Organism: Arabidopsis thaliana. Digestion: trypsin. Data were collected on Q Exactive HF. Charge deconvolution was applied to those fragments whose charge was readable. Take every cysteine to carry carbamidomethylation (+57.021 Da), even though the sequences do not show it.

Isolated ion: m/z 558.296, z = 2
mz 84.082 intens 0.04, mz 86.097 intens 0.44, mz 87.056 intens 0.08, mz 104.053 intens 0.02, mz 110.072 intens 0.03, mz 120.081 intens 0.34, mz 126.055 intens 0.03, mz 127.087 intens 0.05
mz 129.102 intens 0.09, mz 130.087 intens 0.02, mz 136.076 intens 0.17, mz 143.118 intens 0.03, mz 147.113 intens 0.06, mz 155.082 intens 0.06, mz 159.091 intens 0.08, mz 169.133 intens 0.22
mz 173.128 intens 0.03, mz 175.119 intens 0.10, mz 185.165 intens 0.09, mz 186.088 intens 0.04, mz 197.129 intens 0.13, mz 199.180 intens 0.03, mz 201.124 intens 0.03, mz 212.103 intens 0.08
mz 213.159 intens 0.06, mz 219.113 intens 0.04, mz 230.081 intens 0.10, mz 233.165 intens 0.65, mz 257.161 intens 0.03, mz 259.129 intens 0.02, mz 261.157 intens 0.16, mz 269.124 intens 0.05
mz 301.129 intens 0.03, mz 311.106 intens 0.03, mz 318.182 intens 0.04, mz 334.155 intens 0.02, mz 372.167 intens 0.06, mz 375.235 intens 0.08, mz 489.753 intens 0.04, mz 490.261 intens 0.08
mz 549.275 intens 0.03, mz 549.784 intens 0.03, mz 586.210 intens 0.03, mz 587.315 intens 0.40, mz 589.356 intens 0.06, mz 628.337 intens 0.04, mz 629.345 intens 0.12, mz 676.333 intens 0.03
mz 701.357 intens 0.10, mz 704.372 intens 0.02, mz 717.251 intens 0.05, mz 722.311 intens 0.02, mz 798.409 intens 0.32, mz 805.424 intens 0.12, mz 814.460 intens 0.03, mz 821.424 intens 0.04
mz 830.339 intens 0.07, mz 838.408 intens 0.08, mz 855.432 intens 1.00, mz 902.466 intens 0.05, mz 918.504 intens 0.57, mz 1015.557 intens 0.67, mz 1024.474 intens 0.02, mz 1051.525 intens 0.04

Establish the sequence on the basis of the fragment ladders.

The precursor ion (m/z 558.296, charge 2+) has a neutral mass of 1114.577 Da.

y ladder from the C-terminus, baseline water + proton = 19.018:
y1 175.119: +156.101 = R
y3 375.235: +200.116 = a mass that would fit L/I + S, or T + V
y4 490.261: +115.026 = D
y5 587.315: +97.054 = P
y6 701.357: +114.042 = N
y7 798.409: +97.052 = P
y8 855.432: +57.023 = G
Delta mass, final y ion to intact peptide (MH+): 260.15 = a mass that would fit F + L/I

b ions: N-terminus first, starting mass one proton (1.007):
b2 261.157: +260.150 = a mass that would fit F + L/I
b3 318.182: +57.025 = G

Partial sequence: {260.150}GPNPD{200.116}R.

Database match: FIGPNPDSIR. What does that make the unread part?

- FI: calculated 260.152, observed 260.150
- SI: calculated 200.116, observed 200.116
Whole peptide: calculated 1114.577 Da, measured 1114.577.

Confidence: very high
Annotation: y1 175.119, y3 375.235, y4 490.261, y5 587.315, y6 701.357, y7 798.409, y8 855.432, b2 261.157, b3 318.182, y8-NH3 838.408, a2 233.165, parent-NH3^2 549.784, int. GP-CO 127.087, int. GP 155.082, int. SI-CO 173.128, int. SI 201.124, int. PN 212.103, int. GPN 269.124, immonium L/I 86.097, immonium N 87.056, immonium F 120.081